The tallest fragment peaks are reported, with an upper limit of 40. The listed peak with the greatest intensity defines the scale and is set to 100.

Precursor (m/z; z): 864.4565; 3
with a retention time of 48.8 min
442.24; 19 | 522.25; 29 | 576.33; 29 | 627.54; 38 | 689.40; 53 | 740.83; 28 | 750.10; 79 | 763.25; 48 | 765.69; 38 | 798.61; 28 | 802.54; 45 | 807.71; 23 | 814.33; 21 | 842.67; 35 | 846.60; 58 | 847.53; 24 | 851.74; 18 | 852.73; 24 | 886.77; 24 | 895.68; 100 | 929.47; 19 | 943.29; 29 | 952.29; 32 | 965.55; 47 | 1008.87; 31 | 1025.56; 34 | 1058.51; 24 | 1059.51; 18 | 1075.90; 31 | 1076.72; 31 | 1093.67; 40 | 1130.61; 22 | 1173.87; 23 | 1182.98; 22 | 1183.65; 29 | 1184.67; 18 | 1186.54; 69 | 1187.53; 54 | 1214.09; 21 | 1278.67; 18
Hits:
#1 IITITGTQDQIQ(deam)NAQYLLQ(deam)NSVK - 45%
#2 IITITGTQDQIQ(deam)NAQYLLQN(deam)SVK - 35%
#3 IITITGTQDQ(deam)IQNAQYLLQ(deam)NSVK - 5%
The site of the modification is ambiguous.
Protein's organism: Homo sapiens
What each peak is for the first candidate:
- y5, 576.33
- y6, 689.40
- b14-H2O++, 740.83
- b14++, 750.10
- y7, 802.54
- b15++, 814.33
- b16++, 895.68
- b17++, 952.29
- y8, 965.55
- b18++, 1008.87
- y18++, 1025.56
- y19++, 1075.90
- y9, 1093.67
- b21++, 1173.87
- y21++, 1182.98
- b22-H2O++, 1214.09
- y11, 1278.67

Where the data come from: Material from Homo sapiens was analysed. Experimental condition: strain: HEK293T; material: cells; treatment: bait: MALAT1-targeting guide RNA; method: CARPID proximity labelling, LC-MS/MS. The protease here was trypsin. MS2 resolution: low (0.5 m/z tolerance).